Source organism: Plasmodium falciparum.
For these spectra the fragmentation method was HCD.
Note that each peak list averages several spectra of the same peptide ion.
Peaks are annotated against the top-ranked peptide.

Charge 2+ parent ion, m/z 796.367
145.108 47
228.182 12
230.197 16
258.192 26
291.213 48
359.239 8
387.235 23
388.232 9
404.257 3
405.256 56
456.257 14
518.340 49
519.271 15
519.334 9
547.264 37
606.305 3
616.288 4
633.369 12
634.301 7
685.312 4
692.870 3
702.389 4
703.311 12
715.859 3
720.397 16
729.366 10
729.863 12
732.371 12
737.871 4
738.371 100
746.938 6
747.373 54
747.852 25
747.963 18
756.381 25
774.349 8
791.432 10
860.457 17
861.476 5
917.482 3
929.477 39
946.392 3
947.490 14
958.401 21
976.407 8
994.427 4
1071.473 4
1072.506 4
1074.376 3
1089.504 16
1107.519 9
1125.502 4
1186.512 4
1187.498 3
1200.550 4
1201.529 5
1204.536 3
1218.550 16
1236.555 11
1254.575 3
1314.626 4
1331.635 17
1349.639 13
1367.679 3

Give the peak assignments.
[(145.108, "whole tag"), (230.197, "a1"), (258.192, "b1"), (291.213, "y1"), (359.239, "a2"), (387.235, "b2"), (388.232, "y2-17"), (405.256, "y2"), (518.340, "y3"), (519.271, "a3"), (519.334, "y3 M+1"), (547.264, "b3"), (606.305, "a4"), (616.288, "b4-18"), (633.369, "y4"), (634.301, "b4"), (702.389, "y5-18"), (703.311, "b5-98"), (720.397, "y5"), (747.373, "precursor-98^2"), (774.349, "b6-98"), (791.432, "y6"), (860.457, "y7-98"), (947.490, "y8-98"), (976.407, "b8-98"), (1074.376, "b8"), (1089.504, "b9-98"), (1107.519, "y9-98"), (1236.555, "y10-98")]

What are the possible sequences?
(+144.10)-LEC(+57.02)SS(+79.97)ASDINK(+144.10)
Match confidence: 98%